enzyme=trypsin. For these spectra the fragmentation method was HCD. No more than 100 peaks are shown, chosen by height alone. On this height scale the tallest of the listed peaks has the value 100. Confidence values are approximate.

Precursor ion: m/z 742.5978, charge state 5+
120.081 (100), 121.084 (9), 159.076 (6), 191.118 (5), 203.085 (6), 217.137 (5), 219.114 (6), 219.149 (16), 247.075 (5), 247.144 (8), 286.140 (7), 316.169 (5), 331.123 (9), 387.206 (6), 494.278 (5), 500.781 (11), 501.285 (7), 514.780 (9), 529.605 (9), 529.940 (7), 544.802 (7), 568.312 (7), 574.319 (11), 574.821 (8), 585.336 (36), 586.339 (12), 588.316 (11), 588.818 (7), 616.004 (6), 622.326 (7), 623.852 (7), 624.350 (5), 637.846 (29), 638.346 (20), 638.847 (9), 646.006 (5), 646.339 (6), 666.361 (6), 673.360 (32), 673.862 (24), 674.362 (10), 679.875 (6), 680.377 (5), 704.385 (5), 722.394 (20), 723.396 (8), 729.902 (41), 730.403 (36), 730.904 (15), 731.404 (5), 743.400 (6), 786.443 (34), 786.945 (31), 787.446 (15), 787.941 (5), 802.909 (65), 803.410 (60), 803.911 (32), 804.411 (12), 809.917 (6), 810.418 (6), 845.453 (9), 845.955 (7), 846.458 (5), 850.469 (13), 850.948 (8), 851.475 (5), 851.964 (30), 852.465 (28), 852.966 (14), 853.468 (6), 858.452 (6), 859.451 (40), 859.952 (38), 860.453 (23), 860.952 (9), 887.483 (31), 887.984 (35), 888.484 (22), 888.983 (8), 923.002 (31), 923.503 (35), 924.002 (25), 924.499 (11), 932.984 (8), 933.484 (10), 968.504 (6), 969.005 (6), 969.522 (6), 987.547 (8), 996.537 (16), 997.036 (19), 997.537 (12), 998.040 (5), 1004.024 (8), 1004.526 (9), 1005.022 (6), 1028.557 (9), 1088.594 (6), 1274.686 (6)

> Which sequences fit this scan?
MDIRKVDAVFVGTGDLFAAMLLAWTHKHPNNLK
Reliability: 99%

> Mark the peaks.
immonium F (120.081) | immonium F iso1 (121.084) | internal-GT (159.076) | internal-FA-CO (191.118) | internal-AM (203.085) | internal-FA (219.114) | internal-VF-CO (219.149) | b2 (247.075) | internal-VF (247.144) | internal-VDA (286.140) | internal-AML (316.169) | internal-GTGD (331.123) | internal-AAML (387.206) | y8^2 (494.278) | b9^2 (514.780) | y9^2 (544.802) | y14^3 (568.312) | y5 (585.336) | y5 iso1 (586.339) | b10^2 (588.316) | b10^2 iso1 (588.818) | b17^3 (622.326) | b11^2 (637.846) | b11^2 iso1 (638.346) | b11^2 iso2 (638.847) | b18^3 (646.006) | b18^3 iso1 (646.339) | b12^2 (666.361) | y11^2 (673.360) | y11^2 iso1 (673.862) | y11^2 iso2 (674.362) | y6 (722.394) | y6 iso1 (723.396) | y12^2 (729.902) | y12^2 iso1 (730.403) | y12^2 iso2 (730.904) | y12^2 iso3 (731.404) | y13^2 (786.443) | y13^2 iso1 (786.945) | y13^2 iso2 (787.446) | y13^2 iso3 (787.941) | b15^2 (802.909) | b15^2 iso1 (803.410) | b15^2 iso2 (803.911) | b15^2 iso3 (804.411) | y23^3 (845.453) | y14^2 (851.964) | y14^2 iso1 (852.465) | y14^2 iso2 (852.966) | y14^2 iso3 (853.468) | b7 (858.452) | b16^2 (859.451) | b16^2 iso1 (859.952) | b16^2 iso2 (860.453) | b16^2 iso3 (860.952) | y15^2 (887.483) | y15^2 iso1 (887.984) | y15^2 iso2 (888.484) | y15^2 iso3 (888.983) | y16^2 (923.002) | y16^2 iso1 (923.503) | y16^2 iso2 (924.002) | y16^2 iso3 (924.499) | b17^2 (932.984) | b17^2 iso1 (933.484) | b18^2 (968.504) | b18^2 iso1 (969.005) | y8 (987.547) | y17^2 (996.537) | y17^2 iso1 (997.036) | y17^2 iso2 (997.537) | y17^2 iso3 (998.040) | b19^2 (1004.024) | b19^2 iso1 (1004.526) | b19^2 iso2 (1005.022) | b9 (1028.557) | y9 (1088.594) | b11 (1274.686)

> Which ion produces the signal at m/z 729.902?
That's y12^2 at m/z 729.902, in other words the last 12 residues (LAWTHKHPNNLK), charge 2+.

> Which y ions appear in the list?
y5, y6, y8, y9, y11, y12, y13, y14, y15, y16, y17 and y23.

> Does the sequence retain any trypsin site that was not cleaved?
The chain stayed uncut after R4, K5 and K27, which makes 3.

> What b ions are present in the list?
b2, b7, b9, b10, b11, b12, b15, b16, b17, b18 and b19.